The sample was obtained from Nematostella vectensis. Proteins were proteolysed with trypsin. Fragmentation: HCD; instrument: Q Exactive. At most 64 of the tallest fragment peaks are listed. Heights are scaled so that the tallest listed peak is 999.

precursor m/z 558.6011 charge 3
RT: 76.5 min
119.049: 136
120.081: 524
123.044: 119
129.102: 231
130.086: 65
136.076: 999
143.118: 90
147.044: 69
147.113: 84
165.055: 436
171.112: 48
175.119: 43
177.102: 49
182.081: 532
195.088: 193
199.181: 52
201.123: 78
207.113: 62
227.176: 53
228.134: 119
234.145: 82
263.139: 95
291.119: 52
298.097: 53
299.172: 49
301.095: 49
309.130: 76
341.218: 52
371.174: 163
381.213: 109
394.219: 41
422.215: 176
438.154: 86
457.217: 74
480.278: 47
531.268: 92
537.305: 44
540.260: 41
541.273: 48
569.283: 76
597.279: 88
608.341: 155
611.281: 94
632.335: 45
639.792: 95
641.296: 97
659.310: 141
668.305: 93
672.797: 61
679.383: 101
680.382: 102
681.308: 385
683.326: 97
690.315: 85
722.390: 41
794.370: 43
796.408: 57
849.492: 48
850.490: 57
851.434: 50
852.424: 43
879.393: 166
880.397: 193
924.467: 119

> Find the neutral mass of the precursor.
1672.781 Da, found by subtracting 1.00728 from the m/z and multiplying the difference by 3.

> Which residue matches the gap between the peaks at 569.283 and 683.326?
Subtraction gives 114.043, which matches the residue mass of asparagine (N) (114.043).

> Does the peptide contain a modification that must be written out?
Yes. What should be reported: carbamidomethylation on C10.

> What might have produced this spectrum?
HGNLFNIQHC[+57.0215]GTIY (confidence 99%)

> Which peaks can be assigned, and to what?
182.08 (y1 +Y) | 195.09 (b2 +HG) | 309.13 (b3 +N) | 422.22 (b4 +L) | 569.28 (b5 +F) | 683.33 (b6 +N) | 796.41 (b7 +I) | 924.47 (b8 +Q) | 531.27 (b9^2 +H) | 611.28 (b10^2 +C[+57.0215]) | 639.79 (b11^2 +G) | 690.32 (b12^2 +T) | 291.12 (b3-H2O) | 681.31 (b12-H2O^2) | 394.22 (a4) | 228.13 (int(NL)) | 298.10 (int(HC[+57.0215])) | 120.08 (immonium F) | 136.08 (immonium Y)

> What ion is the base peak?
m/z: 136.076 | Ion: immonium Y | Description: the immonium ion of tyrosine